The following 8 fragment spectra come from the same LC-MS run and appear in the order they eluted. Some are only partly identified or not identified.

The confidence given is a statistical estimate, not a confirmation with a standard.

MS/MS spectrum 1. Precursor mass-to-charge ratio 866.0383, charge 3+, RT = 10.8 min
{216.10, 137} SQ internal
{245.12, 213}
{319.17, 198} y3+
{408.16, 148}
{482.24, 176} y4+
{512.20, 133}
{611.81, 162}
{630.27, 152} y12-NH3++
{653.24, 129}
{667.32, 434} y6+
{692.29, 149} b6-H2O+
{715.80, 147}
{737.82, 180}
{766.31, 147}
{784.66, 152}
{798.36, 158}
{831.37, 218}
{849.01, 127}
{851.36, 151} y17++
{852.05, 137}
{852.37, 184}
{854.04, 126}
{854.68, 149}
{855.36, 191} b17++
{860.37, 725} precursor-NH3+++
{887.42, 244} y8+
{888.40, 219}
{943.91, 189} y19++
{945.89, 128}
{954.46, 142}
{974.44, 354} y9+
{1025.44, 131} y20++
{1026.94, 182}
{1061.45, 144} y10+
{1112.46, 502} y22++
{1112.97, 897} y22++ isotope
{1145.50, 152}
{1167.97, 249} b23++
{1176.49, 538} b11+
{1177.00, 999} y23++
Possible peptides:
#1 SRQ[+0.9840]SSYGQHGSGSSQSSGYGQYGSR	0.50
#2 SR[+0.9840]QSSYGQHGSGSSQSSGYGQYGSR	0.30
#3 SRQSSYGQHGSGSSQSSGYGQYGSR as its M+1 isotope	0.15
Neutral mass: 2595.093 Da

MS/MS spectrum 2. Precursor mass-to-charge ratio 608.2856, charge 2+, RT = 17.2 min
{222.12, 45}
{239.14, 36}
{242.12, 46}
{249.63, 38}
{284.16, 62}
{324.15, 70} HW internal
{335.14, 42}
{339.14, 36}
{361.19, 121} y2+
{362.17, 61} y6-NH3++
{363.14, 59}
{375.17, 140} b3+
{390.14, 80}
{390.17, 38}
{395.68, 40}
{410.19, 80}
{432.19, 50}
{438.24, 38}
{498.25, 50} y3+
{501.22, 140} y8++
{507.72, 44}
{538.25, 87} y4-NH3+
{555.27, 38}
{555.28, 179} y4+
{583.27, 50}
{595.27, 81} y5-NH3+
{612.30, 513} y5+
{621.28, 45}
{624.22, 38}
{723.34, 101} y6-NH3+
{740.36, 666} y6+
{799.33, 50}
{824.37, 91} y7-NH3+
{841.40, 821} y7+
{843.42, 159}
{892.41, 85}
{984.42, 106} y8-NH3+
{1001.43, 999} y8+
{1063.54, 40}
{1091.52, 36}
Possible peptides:
#1 TLC[+57.0215]TQGGHWR	0.99
PTMs: carbamidomethylation on C3
Error: -4.0 ppm
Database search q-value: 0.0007
Neutral mass: 1214.557 Da

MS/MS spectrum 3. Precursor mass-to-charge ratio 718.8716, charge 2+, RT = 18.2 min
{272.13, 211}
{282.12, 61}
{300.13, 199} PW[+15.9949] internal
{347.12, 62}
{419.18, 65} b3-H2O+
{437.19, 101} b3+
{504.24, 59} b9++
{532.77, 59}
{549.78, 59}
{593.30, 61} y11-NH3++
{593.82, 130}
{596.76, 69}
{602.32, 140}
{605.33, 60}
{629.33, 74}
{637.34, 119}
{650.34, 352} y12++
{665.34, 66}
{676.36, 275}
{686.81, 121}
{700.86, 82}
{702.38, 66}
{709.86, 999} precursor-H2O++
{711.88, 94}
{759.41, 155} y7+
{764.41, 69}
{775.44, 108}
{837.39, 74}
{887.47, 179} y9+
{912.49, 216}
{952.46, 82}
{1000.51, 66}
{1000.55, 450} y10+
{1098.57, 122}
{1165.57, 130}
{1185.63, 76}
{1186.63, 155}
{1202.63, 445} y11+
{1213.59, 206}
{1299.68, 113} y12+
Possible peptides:
#1 HPW[+15.9949]LGASNQALAR	0.60
#2 HP[+15.9949]WLGASNQALAR	0.10
#3 something else	0.30
Localization is not certain.
Neutral mass: 1435.729 Da

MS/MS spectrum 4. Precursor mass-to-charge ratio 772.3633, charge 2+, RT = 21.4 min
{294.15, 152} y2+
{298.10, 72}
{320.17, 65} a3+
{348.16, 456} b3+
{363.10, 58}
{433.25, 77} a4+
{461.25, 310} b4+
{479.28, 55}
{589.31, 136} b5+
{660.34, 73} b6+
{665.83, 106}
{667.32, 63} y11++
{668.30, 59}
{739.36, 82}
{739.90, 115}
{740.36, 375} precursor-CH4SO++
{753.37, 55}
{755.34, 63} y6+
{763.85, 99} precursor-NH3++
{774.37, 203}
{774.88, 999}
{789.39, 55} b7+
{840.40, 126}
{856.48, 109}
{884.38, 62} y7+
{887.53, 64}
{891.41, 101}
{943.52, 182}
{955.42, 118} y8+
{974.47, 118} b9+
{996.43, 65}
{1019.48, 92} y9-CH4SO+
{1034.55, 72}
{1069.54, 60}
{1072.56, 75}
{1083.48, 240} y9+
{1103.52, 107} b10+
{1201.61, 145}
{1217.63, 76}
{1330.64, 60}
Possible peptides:
#1 [-18.0106]-EVHIQAENAEFM[+15.9949]K	0.70
#2 something else	0.30
Neutral mass: 1542.712 Da

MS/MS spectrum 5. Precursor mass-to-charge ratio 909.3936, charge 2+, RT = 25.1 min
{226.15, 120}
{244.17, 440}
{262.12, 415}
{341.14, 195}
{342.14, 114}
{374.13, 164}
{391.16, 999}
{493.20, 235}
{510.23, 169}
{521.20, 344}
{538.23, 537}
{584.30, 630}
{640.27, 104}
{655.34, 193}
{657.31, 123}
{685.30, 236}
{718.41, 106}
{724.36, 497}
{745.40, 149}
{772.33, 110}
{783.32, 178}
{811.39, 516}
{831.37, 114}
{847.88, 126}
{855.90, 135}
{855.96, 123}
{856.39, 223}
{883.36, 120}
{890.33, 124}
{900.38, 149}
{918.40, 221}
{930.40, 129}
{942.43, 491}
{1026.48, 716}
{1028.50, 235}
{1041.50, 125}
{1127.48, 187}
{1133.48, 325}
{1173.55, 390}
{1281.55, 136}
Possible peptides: unknown
Neutral mass: 1816.773 Da

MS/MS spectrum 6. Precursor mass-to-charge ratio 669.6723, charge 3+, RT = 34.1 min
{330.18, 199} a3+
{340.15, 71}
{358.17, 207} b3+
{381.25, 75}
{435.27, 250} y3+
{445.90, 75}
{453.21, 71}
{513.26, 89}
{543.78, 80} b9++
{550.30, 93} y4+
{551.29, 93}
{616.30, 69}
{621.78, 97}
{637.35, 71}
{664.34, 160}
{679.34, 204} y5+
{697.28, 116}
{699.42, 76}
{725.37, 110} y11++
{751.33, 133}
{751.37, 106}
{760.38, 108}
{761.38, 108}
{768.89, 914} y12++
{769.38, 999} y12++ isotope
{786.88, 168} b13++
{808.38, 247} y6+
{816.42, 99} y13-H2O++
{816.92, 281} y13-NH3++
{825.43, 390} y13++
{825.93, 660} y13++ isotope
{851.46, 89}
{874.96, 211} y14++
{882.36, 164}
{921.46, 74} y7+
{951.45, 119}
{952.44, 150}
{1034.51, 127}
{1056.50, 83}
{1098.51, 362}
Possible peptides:
#1 [-18.0106]-EFVISDRKELEEDFIR	0.65
#2 something else	0.35
Neutral mass: 2005.995 Da

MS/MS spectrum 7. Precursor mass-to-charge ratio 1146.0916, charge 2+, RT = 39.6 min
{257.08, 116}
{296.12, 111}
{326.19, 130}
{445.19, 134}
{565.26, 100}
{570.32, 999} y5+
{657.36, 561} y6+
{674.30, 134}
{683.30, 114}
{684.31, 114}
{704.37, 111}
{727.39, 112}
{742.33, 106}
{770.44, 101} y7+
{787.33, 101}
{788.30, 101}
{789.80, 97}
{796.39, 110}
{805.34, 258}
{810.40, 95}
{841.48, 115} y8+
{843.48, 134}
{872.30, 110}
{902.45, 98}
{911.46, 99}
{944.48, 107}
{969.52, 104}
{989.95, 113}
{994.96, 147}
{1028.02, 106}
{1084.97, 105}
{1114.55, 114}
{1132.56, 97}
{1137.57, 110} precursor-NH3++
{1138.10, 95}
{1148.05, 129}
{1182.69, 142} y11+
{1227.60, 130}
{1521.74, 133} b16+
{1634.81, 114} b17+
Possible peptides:
#1 GFGGAM[+15.9949]TDATALN[+0.9840]ILALSPPTQK	0.50
#2 GFGGAM[+15.9949]TDATALNILALSPPTQK as its M+1 isotope	0.10
#3 something else	0.40
Either deamidation, or the instrument picked a heavier isotope.
Neutral mass: 2290.169 Da

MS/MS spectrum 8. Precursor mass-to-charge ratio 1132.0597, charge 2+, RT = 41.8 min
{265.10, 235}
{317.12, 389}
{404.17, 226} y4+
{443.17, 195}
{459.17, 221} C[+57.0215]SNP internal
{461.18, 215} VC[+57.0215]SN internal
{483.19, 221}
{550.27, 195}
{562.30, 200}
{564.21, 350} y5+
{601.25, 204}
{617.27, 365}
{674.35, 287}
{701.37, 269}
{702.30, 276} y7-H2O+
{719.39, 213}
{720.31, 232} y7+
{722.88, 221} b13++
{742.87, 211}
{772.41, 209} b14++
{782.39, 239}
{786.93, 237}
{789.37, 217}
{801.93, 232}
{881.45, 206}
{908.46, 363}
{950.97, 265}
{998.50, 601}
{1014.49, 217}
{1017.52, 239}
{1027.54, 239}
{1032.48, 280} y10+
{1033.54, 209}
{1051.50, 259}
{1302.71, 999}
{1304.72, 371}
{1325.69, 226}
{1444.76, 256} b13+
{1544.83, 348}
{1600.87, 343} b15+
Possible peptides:
#1 GLNTFLHTSFINVVGVC[+57.0215]SNPS	0.75
#2 something else	0.25
Neutral mass: 2262.105 Da

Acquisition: Taxonomy: Mus musculus. Macrophages isolated from spleen and liver, plus peripheral blood mononuclear cells, from mice; metabolomic and proteomic LC-MS on a timsTOF Pro 2. Sample details: material: spleen macrophages; health: beta-thalassemia; genotype: Hbbth3/+ (heterozygous beta1/beta2 globin deletion). Protein cleavage by trypsin. Note that the instrument was timsTOF Pro 2.